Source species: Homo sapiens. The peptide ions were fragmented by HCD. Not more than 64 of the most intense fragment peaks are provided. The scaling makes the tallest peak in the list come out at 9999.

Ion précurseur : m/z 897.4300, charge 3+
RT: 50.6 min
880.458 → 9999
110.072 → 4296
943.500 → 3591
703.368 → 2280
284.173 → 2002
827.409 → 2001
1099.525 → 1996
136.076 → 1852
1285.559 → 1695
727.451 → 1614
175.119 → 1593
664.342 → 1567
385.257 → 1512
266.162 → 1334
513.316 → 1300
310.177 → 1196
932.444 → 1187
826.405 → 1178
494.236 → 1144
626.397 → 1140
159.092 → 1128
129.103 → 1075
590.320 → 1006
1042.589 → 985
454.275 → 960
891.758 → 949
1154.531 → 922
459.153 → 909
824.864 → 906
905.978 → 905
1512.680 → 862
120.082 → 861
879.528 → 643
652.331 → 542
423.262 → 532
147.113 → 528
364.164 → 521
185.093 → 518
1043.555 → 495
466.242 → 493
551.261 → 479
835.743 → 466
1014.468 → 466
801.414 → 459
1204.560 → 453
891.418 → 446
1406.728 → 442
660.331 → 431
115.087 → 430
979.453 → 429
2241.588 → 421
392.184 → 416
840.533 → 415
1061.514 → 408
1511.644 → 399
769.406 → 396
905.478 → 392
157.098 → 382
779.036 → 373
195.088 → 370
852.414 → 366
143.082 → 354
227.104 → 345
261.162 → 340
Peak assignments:
m/z 147.11: y1 +K
m/z 284.17: y2 +H
m/z 454.28: y4 +AV
m/z 943.50: y9
m/z 1042.59: y10 +V
m/z 590.32: y11^2+ +H
m/z 703.37: y13^2+ +PE
m/z 826.41: y15^2+ +MD
m/z 932.44: y17^2+ +PD
m/z 494.24: b5
m/z 551.26: b6 +G
m/z 664.34: b7 +L
m/z 827.41: b8 +Y
m/z 1285.56: b12
m/z 1511.64: b14 +PE
m/z 824.86: b15^2+ +H
m/z 1154.53: b22^2+
m/z 129.10: y1-H2O
m/z 266.16: y2-H2O
m/z 1061.51: y19-H2O^2+
m/z 466.24: a5
m/z 891.42: p-H2O^3+
m/z 891.76: p-NH3^3+
m/z 157.10: VG internal
m/z 195.09: GH internal
m/z 227.10: PE internal
m/z 364.16: PEH internal
m/z 110.07: H immonium
m/z 120.08: F immonium
m/z 136.08: Y immonium
Assignment: AN(deam)LGHGLYPDMDPEHVGAFVDAVHK
Certainty: 99%
PTMs: deamidation on N2
Formula: C120H176N32O37S
Monoisotopic mass: 2689.2595 Da
Precursor mass error: +3.2 ppm
Bond coverage: 13 of 24
Protein: Uroporphyrinogen decarboxylase (UROD, P06132)
Residues: 335-359
Neutral mass: 2689.268 Da
Order not fixed by the main ion series: A1-H5, P9-D10, M11-D12, P13-E14, G17-D21